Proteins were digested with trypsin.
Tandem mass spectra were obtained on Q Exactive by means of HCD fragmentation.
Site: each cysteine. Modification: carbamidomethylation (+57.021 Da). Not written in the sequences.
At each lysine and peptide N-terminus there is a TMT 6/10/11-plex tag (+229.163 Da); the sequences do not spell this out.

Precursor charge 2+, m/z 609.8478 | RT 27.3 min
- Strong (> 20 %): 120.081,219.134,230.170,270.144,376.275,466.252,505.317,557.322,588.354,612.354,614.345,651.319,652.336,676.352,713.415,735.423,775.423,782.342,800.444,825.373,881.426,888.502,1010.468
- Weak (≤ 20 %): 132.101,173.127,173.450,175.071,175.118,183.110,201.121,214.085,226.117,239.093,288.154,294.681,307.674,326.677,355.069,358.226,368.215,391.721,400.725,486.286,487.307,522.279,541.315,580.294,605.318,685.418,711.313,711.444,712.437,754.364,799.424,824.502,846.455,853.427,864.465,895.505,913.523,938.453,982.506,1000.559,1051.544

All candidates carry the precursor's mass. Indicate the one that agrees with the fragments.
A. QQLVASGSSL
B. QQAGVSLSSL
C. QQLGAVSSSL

The peptide is QQAGVSLSSL (B).

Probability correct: 99%
Assignments: 132.101: y1 | 201.121: y2-H2O | 219.134: y2 | 230.170: cleaved tag | 288.154: y3-H2O | 358.226: b1 | 486.286: b2 | 557.322: b3 | 614.345: b4 | 685.418: a5 | 713.415: b5 | 800.444: b6 | 913.523: b7 | 1000.559: b8